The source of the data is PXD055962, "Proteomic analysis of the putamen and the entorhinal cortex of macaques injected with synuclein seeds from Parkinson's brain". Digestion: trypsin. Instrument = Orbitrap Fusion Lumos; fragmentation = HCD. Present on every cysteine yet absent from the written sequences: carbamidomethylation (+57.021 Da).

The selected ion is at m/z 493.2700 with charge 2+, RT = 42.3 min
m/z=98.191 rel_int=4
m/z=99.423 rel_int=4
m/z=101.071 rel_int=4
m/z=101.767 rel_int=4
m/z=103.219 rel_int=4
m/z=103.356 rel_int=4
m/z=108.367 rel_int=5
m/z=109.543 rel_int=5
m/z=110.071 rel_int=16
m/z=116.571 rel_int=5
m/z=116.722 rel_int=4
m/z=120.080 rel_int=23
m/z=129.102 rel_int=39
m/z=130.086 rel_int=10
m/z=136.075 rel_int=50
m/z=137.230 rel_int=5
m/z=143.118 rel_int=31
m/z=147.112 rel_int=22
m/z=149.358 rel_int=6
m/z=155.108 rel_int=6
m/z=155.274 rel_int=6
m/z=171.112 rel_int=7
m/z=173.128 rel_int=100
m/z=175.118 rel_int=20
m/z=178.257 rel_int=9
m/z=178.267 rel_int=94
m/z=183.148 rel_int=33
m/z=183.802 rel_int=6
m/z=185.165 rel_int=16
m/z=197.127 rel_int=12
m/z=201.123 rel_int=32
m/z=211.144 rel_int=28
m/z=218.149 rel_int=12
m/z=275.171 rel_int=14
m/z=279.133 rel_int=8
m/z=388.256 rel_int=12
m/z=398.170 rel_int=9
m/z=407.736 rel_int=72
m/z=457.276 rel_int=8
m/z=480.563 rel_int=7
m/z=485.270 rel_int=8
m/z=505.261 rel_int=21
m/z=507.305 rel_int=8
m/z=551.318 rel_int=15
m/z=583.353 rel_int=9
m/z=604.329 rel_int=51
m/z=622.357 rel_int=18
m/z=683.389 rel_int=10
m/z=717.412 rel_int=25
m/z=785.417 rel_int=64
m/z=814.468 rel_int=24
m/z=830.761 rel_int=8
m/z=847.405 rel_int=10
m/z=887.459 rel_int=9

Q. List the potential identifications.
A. SLYAYIQK 99%

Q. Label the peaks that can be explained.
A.
147.112: y1
275.171: y2
388.256: y3
551.318: y4
622.357: y5
785.417: y6
201.123: b2
129.102: y1-H2O
130.086: y1-NH3
173.128: a2
398.170: int. YAY
101.071: Q immonium
136.075: Y immonium

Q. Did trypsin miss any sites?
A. None were missed.